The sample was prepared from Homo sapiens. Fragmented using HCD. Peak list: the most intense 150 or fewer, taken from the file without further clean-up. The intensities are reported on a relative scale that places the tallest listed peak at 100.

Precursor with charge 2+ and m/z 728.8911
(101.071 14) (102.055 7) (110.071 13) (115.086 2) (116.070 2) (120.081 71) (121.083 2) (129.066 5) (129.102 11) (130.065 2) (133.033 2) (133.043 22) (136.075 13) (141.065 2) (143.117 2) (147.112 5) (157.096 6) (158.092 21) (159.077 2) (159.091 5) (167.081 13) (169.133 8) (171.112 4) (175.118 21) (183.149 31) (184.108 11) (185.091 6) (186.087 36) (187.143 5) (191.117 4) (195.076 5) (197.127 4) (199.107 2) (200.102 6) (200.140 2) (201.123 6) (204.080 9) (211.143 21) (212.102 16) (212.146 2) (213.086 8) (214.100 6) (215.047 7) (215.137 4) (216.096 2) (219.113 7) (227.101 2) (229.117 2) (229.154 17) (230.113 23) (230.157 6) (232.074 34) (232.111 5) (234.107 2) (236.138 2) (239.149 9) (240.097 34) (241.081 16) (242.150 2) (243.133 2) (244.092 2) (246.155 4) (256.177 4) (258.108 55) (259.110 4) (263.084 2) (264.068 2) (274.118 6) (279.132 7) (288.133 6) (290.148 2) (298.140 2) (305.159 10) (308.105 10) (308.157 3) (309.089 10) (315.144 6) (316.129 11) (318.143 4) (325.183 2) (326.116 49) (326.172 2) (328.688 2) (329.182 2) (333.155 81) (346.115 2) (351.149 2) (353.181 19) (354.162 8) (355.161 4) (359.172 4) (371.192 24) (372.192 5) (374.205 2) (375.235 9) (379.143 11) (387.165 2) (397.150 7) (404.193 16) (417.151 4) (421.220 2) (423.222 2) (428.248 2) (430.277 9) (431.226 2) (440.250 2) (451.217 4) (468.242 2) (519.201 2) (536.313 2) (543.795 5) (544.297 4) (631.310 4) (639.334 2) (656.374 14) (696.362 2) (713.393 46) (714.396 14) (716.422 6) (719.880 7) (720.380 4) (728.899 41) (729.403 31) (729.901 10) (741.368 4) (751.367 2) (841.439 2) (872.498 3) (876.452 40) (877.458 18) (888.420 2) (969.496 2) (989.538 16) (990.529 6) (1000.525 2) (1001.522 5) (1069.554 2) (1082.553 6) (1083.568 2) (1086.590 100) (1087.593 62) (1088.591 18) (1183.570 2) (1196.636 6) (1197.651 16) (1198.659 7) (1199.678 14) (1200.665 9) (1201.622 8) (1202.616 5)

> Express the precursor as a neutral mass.
By the relation M = (m/z − 1.00728) × 2, M is 1455.768 Da.

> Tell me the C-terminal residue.
Residue: arginine (R).

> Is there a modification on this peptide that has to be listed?
No, none.

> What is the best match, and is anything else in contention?
QELPLYGPEAIAR
Posterior probability: 99%

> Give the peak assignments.
ion	m/z
y1+	175.118
y2+	246.155
y4+	430.277
y6+	656.374
y6++	328.688
y7+	713.393
y8+	876.452
y9+	989.538
y10+	1086.590
y10++	543.795
y11+	1199.678
b2+	258.108
b3+	371.192
b4+	468.242
y1-NH3+	158.092
y7-NH3+	696.362
y10-NH3+	1069.554
b2-H2O+	240.097
b2-NH3+	241.081
b3-H2O+	353.181
b3-NH3+	354.162
b4-NH3+	451.217
a1+	101.071
a2+	230.113
a4+	440.250
parent-H2O++	719.880
internal PEA	298.140
internal YGP	318.143
internal GPEA	355.161
internal PLY	374.205
internal PLYG	431.226
imm E	102.055
imm Y	136.075
b2+ 13C	259.110
y10++ 13C	544.297
y7+ 13C	714.396
parent-H2O++ 13C	720.380
y8+ 13C	877.458
y10+ 13C	1087.593
y10+ 13C2	1088.591

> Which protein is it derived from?
Unconventional myosin-Ig (MYO1G, B0I1T2), residues 53 to 65.

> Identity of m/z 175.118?
The peak at m/z 175.118 is the ion y1+, which here means the last residue (R), charge 1+.